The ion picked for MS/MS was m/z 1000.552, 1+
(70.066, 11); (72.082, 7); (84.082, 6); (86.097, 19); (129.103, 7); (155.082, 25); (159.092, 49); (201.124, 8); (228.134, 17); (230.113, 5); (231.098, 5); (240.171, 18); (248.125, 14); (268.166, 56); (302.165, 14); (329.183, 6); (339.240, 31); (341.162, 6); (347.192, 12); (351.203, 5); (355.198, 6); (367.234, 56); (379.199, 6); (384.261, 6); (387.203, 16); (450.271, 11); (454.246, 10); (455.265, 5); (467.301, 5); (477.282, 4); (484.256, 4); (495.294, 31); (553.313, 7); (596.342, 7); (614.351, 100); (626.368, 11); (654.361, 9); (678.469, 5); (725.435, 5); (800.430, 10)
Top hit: SLWPGIVQT (99%)
Modified residues: none
Chemical formula: C47H73N11O13
Calculated monoisotopic mass: 999.5389 Da
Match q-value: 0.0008
Protein's organism: Homo sapiens
Peak labels: 614.351 [y(6)] | 268.166 [internal-PGI] | 367.234 [internal-PGIV] | 159.092 [immonium W] | 495.294 [internal-PGIVQ] | 155.082 [internal-PG] | 86.097 [immonium L/I] | 228.134 [internal-VQ] | 387.203 [b(3)] | 248.125 [y(2)] | 347.192 [y(3)] | 626.368 [a(6)] | 70.066 [immonium P] | 800.430 [y(7)] | 454.246 [internal-LWPG] | 654.361 [b(6)] | 201.124 [b(2)] | 596.342 [y(6)-18] | 72.082 [immonium V] | 341.162 [internal-WPG] | 329.183 [y(3)-18] | 230.113 [y(2)-18] | 484.256 [b(4)]

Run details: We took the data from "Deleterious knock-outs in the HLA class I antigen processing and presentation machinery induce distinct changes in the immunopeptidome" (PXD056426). The sample originates from Homo sapiens. Sample conditions: strain: HAP1; material: cultured cells; extract: HLA class I immunopeptides (W6/32 immunoprecipitation). Note that the peptides were measured with no protease digestion. Spectra were recorded on Q Exactive HF using HCD fragmentation.